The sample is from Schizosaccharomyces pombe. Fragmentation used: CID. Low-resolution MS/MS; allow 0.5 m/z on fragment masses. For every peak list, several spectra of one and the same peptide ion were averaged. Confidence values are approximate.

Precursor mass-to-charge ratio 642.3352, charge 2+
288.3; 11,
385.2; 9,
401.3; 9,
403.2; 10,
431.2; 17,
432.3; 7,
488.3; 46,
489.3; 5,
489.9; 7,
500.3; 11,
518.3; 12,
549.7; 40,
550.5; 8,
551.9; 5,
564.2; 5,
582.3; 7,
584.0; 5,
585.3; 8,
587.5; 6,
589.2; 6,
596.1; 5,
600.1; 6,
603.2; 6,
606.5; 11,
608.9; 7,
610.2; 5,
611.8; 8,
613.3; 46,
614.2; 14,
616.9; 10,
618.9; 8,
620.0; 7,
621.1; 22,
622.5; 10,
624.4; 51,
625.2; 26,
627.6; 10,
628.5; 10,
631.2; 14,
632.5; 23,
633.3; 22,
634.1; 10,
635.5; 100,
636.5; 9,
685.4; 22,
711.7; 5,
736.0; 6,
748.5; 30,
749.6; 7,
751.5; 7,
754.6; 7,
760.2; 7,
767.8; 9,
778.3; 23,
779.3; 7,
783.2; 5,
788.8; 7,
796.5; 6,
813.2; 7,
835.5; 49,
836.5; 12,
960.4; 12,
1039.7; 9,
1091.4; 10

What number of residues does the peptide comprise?
Number of residues: 11.

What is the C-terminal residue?
R (arginine).

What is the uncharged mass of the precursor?
That works out to 1282.656 Da: (m/z − 1.00728) × 2.

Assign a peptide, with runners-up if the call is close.
EDGFSIFSILR (99%)

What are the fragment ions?
288.3 y_2, 401.3 y_3, 488.3 y_4, 635.5 y_5, 748.5 y_6, 835.5 y_7, 1039.7 y_9, 796.5 b_7, 431.2 b_4-H2O, 518.3 b_5-H2O, 631.2 b_6-H2O, 778.3 b_7-H2O, 432.3 b_4-H2O iso1, 489.3 y_4 iso1, 636.5 y_5 iso1, 749.6 y_6 iso1, 779.3 b_7-H2O iso1, 836.5 y_7 iso1

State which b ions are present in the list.
b7.

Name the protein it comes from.
Charged multivesicular body protein 7 (cmp7, O94730), residues 120 to 130.

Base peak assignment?
m/z: 635.5 | Ion: y_5 | Description: the last 5 residues (FSILR), charge 1+